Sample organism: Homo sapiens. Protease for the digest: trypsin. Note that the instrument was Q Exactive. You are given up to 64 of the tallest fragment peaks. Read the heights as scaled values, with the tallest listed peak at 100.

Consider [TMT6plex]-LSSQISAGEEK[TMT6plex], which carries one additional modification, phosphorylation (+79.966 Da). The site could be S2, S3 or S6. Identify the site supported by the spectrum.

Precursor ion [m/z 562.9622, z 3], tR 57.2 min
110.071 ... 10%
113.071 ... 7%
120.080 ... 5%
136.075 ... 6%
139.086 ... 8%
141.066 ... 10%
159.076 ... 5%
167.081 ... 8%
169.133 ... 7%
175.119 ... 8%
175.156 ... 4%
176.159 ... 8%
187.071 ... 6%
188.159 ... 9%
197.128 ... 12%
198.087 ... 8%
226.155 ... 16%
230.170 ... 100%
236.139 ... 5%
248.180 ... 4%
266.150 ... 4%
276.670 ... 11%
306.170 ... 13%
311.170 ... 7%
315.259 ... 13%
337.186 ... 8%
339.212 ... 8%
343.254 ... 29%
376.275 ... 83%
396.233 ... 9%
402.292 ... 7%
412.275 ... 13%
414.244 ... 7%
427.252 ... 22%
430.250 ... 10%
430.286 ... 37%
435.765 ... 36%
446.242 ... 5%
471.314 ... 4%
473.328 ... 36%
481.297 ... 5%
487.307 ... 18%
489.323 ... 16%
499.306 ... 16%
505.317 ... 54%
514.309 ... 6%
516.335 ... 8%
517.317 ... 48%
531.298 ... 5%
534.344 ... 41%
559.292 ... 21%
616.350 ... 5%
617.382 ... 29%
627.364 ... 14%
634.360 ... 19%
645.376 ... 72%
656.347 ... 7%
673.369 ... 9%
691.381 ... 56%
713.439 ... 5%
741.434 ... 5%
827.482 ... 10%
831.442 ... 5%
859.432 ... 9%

Agreement with b3 at 517.317 and b4 at 645.376 is found for S6 but not for S3. When tested against b2 at 430.286, b3 at 517.317 and b4 at 645.376, the placement at S6 holds and the placement at S2 does not. Localized to S6: [TMT6plex]-LSSQIS[Phospho]AGEEK[TMT6plex].

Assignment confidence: 99%
Fragment ions: 159.076 internal-GE-CO, 187.071 internal-GE, 230.170 intact tag, 315.259 a1, 337.186 y4-H2O++, 343.254 b1, 376.275 y1, 402.292 a2, 412.275 b2-H2O, 430.286 b2, 487.307 y2-H2O, 489.323 a3, 499.306 b3-H2O, 505.317 y2, 517.317 b3, 616.350 y3-H2O, 617.382 a4, 627.364 b4-H2O, 634.360 y3, 645.376 b4, 673.369 y4-H2O, 691.381 y4, 741.434 b5-NH3, 827.482 b6-H3PO4, 831.442 y6-H3PO4